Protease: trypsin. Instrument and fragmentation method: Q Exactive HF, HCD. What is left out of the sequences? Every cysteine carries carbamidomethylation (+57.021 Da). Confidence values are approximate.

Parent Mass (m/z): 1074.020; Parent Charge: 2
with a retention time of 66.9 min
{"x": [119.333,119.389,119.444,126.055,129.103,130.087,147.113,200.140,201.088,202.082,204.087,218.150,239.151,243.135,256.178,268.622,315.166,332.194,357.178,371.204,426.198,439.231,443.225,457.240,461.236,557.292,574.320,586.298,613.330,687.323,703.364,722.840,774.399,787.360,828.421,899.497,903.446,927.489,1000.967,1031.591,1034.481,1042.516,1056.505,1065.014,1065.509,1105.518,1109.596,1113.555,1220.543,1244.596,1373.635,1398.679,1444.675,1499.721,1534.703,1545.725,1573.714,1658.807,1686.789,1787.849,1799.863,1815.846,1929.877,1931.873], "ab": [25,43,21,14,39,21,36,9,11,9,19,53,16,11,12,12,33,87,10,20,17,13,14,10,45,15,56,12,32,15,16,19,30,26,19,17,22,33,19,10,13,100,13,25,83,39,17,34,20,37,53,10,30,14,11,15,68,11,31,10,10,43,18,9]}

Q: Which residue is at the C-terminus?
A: K = lysine.

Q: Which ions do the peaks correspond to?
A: y1 at 147.113 | y2 at 218.150 | y3 at 332.194 | y4 at 461.236 | y5 at 574.320 | y6 at 703.364 | y7 at 774.399 | y8 at 903.446 | y9 at 1034.481 | y10 at 1105.518 | y11 at 1220.543 | y14 at 1534.703 | b2 at 256.178 | b3 at 371.204 | b5 at 613.330 | b7 at 828.421 | b8 at 927.489 | b9 at 1042.516 | b10 at 1113.555 | b11 at 1244.596 | b12 at 1373.635 | b12++ at 687.323 | b13 at 1444.675 | b13++ at 722.840 | b14 at 1573.714 | b14++ at 787.360 | b15 at 1686.789 | b16 at 1815.846 | b17 at 1929.877 | b18++ at 1000.967 | y1-H2O at 129.103 | y1-NH3 at 130.087 | y2-H2O at 200.140 | y3-NH3 at 315.166 | y4-H2O at 443.225 | y5-NH3 at 557.292 | b2-NH3 at 239.151 | a8 at 899.497 | a14 at 1545.725 | a15 at 1658.807 | a16 at 1787.849 | p-H2O++ at 1065.014 | p-NH3++ at 1065.509 | int EA at 201.088 | int LE at 243.135 | int LEN at 357.178

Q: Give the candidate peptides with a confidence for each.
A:
  VRDLESQVDAMEAELENAK [almost certain]

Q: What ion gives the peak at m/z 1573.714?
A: The signal at m/z 1573.714 is annotated b14: the first 14 residues (VRDLESQVDAMEAE), charge 1+.